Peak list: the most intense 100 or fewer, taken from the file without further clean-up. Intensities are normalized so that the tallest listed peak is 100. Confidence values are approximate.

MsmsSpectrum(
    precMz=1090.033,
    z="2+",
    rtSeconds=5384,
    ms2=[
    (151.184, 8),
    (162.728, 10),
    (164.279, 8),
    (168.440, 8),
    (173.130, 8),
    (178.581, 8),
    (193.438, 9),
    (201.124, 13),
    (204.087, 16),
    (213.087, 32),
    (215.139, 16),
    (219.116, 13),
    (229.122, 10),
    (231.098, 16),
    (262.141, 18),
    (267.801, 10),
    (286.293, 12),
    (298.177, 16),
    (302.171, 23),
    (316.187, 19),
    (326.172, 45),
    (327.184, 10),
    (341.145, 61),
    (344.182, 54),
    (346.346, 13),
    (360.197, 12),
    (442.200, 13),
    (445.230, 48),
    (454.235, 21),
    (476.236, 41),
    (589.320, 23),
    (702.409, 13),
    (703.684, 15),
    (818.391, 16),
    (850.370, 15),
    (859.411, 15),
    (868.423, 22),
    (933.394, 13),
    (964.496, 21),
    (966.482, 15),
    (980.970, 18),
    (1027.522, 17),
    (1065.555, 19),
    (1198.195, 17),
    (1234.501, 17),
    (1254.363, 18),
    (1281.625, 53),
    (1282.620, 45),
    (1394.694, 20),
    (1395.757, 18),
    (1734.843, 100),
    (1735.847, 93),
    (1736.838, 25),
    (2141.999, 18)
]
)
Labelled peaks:
  262.141 y2
  476.236 y4
  589.320 y5
  702.409 y6
  964.496 y8
  1065.555 y9
  1281.625 y11
  1394.694 y12
  1734.843 y15
  231.098 b2
  344.182 b3
  445.230 b4
  859.411 y15-NH3++
  966.482 y17-NH3++
  213.087 b2-H2O
  326.172 b3-H2O
  316.187 a3
  173.130 SL-CO internal
  201.124 SL internal
  215.139 LT internal
  302.171 SLT internal
  341.145 PDQ internal
  1282.620 y11 13C
  1735.847 y15 13C
  1736.838 y15 13C2
Candidates:
#1 (ac)-TSLTPDQLSETFDLLDVDK | very likely
Formula: C95H151N21O37
Explained intensity: 68%
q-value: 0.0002
Residues whose order the peaks leave open: T1-S2, P5-Q7, S9-E10, F12-D13, D16-V17, D18-K19

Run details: The protease here was trypsin. Precursor fragmentation: HCD.